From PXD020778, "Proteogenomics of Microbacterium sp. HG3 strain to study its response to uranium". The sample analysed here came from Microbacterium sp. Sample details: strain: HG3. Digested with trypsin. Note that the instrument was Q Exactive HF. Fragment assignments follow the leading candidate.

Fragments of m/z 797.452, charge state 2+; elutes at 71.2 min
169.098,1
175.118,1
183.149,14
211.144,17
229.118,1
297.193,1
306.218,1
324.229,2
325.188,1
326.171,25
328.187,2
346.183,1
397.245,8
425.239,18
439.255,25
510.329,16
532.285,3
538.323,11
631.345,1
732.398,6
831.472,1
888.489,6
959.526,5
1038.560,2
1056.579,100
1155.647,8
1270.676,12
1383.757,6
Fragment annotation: 175.118 y1+ +R, 346.183 y3+ +NG, 532.285 y5+ +SV, 631.345 y6+ +V, 732.398 y7+ +T, 831.472 y8+ +V, 888.489 y9+ +G, 959.526 y10+ +A, 1056.579 y11+ +P, 1155.647 y12+ +V, 1270.676 y13+ +D, 1383.757 y14+ +I, 211.144 b2+ +LP, 324.229 b3+ +I, 439.255 b4+ +D, 538.323 b5+ +V, 1038.560 y11-H2O+, 306.218 b3-H2O+, 183.149 a2+, 510.329 a5+, 169.098 int PA, 229.118 int ID, 325.188 int VPAG, 326.171 int PID, 328.187 int IDV, 425.239 int PIDV
Candidate: LPIDVPAGVTVSVNGR (0.99)
Modified residues: none; Formula: C70H120N20O22; Calculated monoisotopic mass: 1592.8886 Da; Share of listed intensity explained: 97%; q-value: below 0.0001; Residues whose order the peaks leave open: L1-P2, S12-V13, N14-G15